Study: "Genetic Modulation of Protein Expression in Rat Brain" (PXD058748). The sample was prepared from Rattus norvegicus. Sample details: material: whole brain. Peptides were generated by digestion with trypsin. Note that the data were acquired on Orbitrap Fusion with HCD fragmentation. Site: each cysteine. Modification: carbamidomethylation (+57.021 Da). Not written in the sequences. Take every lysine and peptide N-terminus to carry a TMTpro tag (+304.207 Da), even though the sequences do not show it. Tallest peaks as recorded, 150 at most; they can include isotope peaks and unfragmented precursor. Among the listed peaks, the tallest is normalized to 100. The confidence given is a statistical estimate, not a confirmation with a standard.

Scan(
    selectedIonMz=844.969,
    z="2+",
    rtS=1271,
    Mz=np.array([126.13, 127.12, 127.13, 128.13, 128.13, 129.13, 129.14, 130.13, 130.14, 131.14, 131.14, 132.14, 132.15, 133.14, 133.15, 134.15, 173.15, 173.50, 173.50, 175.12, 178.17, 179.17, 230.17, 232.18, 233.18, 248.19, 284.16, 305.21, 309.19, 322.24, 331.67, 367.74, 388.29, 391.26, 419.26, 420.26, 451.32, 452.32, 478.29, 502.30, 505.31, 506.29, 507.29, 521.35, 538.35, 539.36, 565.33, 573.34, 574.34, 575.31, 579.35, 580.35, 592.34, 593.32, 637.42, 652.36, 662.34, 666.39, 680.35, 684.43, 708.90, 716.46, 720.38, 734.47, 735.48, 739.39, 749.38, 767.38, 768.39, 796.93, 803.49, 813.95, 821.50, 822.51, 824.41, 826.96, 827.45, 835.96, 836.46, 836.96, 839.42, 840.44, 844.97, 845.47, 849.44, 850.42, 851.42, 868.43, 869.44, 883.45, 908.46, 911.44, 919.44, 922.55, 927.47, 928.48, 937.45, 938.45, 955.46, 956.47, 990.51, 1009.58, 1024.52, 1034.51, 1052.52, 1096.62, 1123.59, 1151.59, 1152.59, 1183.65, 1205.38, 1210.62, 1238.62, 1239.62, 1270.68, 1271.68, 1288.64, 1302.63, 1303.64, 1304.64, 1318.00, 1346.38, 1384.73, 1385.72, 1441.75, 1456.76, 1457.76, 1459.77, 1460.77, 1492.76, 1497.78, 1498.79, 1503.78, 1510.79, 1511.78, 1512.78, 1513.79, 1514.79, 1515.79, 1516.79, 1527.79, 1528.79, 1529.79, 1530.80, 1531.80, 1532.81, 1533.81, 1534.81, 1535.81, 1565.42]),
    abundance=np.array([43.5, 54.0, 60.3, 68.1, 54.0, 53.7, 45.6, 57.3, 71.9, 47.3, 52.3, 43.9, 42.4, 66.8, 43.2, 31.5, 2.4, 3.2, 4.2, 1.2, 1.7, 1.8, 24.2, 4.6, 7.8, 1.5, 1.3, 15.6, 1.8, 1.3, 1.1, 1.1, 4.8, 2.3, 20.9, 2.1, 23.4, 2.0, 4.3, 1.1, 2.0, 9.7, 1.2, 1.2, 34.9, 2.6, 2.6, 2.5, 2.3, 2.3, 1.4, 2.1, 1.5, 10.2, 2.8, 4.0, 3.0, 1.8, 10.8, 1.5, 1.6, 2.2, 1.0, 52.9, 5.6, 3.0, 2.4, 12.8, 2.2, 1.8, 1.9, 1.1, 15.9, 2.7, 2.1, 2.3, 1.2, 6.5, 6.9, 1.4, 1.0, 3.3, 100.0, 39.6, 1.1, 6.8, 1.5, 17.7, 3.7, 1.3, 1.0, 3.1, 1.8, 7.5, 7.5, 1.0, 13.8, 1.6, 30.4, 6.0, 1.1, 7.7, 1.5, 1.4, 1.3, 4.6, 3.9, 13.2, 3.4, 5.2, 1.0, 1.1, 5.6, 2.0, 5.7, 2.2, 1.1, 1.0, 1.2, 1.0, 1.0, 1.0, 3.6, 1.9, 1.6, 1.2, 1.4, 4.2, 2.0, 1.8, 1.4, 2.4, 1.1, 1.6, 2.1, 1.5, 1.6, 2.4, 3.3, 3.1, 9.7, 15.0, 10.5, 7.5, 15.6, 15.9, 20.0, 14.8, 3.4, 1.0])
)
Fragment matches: y1 +K at 451.32 | y2 +S at 538.35 | y3 +V at 637.42 | y4 +P at 734.47 | y5 +S at 821.50 | y6 +T at 922.55 | y7 +S at 1009.58 | y8 +S at 1096.62 | y9 +S at 1183.65 | y10 +S at 1270.68 | b1 +N at 419.26 | b2 +S at 506.29 | b3 +S at 593.32 | b4 +S at 680.35 | b5 +S at 767.38 | b6 +T at 868.43 | b7 +S at 955.46 | b8 +P at 1052.52 | b9 +V at 1151.59 | b10 +S at 1238.62 | y4-H2O at 716.46 | y5-H2O at 803.49 | b3-H2O at 575.31 | b4-H2O at 662.34 | b5-H2O at 749.38 | b6-H2O at 850.42 | b7-H2O at 937.45 | b8-H2O at 1034.51 | a1 at 391.26 | a2 at 478.29 | a3 at 565.33 | a4 at 652.36 | a5 at 739.39 | a6 at 840.44 | a7 at 927.47 | a8 at 1024.52 | a9 at 1123.59 | a10 at 1210.62 | precursor-H2O++ at 835.96 | precursor++ at 844.97 | internal SPV at 284.16 | intact tag at 305.21 | tag reporter at 126.13 | tag reporter at 127.12 | tag reporter at 127.13 | tag reporter at 128.13 | tag reporter at 128.13 | tag reporter at 129.13 | tag reporter at 129.14 | tag reporter at 130.13 | tag reporter at 130.14 | tag reporter at 131.14 | tag reporter at 131.14 | tag reporter at 132.14 | tag reporter at 132.15 | tag reporter at 133.14 | tag reporter at 133.15 | tag reporter at 134.15 | b1 iso1 at 420.26 | y1 iso1 at 452.32 | b2 iso1 at 507.29 | y2 iso1 at 539.36 | y4 iso1 at 735.48 | b5 iso1 at 768.39 | y5 iso1 at 822.51 | precursor++ iso1 at 845.47 | b6-H2O iso1 at 851.42 | b6 iso1 at 869.44 | a7 iso1 at 928.48 | b7-H2O iso1 at 938.45 | b7 iso1 at 956.47 | b9 iso1 at 1152.59 | b10 iso1 at 1239.62 | y10 iso1 at 1271.68
First choice: NSSSSTSPVSK (confident)
Modifications: only the fixed ones
Molecular formula: C58[13C]14H123N15[15N]4O26
Source protein: Adenomatous polyposis coli protein (Apc, P70478)
Residues: 2238-2248
Organism: Rattus norvegicus